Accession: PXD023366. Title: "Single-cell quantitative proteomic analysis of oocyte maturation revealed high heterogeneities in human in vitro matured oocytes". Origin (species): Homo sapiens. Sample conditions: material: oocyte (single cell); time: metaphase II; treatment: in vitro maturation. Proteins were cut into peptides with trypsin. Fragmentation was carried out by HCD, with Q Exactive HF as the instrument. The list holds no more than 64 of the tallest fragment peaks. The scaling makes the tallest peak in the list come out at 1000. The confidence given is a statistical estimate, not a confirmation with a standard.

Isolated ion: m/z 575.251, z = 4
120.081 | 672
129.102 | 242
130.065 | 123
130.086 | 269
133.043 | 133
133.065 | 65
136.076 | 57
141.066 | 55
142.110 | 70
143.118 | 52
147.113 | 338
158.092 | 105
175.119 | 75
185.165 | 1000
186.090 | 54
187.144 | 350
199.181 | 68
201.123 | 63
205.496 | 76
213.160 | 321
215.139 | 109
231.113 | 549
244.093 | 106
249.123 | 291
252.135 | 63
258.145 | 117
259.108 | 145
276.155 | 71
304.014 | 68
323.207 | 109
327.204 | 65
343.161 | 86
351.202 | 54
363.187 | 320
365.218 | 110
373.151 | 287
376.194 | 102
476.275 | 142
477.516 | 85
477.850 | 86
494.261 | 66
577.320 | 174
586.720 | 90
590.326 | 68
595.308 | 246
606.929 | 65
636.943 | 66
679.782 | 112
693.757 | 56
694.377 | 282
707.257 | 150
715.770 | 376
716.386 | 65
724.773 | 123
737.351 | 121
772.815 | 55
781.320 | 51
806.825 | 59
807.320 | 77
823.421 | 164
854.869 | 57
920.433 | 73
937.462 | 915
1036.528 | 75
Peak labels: 147.113 y1 +K, 276.155 y2 +E, 363.187 y3 +S, 476.275 y4 +L, 577.320 y5 +T, 737.351 y6 +C(+57.02), 724.773 b12^2+, 781.320 b13^2+ +I, 129.102 y1-18, 130.086 y1-17, 258.145 y2-18, 259.108 b2-18, 373.151 b3-18, 715.770 b12-18^2+, 772.815 b13-17^2+, 249.123 a2, 120.081 F immonium, 133.043 C(cam) immonium
Possible peptides:
- EFNAETFTFHADIC(+57.02)TLSEK, carrying a potassium ion in place of a proton (+37.956 Da) at an undetermined site - low
Measured neutral mass: 2296.975 Da